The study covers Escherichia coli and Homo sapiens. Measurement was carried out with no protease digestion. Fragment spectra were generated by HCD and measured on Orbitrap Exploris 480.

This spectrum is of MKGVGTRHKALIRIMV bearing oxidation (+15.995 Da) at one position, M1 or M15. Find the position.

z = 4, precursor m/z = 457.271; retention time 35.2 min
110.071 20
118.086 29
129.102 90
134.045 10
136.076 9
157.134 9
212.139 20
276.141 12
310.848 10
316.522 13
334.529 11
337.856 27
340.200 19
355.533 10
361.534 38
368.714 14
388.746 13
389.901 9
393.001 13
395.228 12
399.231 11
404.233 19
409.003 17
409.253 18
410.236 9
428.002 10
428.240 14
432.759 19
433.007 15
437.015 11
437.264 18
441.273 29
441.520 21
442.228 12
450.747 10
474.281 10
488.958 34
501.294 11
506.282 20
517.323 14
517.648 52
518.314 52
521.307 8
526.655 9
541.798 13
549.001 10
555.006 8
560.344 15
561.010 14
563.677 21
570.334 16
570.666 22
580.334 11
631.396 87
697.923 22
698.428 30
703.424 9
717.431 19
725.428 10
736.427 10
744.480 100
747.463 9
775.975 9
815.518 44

When tested against y14(3+) at 517.648, y5 at 631.396 and y6 at 744.480, the placement at M1 holds and the placement at M15 does not. The site is M1: M(ox)KGVGTRHKALIRIMV.

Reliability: 99%
Fragment annotation: {"y6": 744.480, "y5": 631.396, "y14(3+)": 517.648, "y4": 518.314, "y7": 815.518, "b10(3+)": 361.534, "b13(3+)": 488.958, "y12(2+) 13C": 698.428, "prec-CH4SO(4+)": 441.273, "y1": 118.086, "b9(3+)": 337.856, "y12(2+)": 697.923, "b15(3+) 13C": 570.666, "prec-CH4SO(4+) 13C": 441.520, "b9(2+)": 506.282, "b2-CH4SO": 212.139, "imm(H)": 110.071, "b15(3+)": 570.334, "y15(3+)": 560.344, "b10(2+)": 541.798, "b2": 276.141, "b8(2+)": 442.228, "b11(3+)": 399.231, "y4-NH3": 501.294, "y13(2+)": 747.463, "y14(2+)": 775.975, "b14(3+)": 526.655}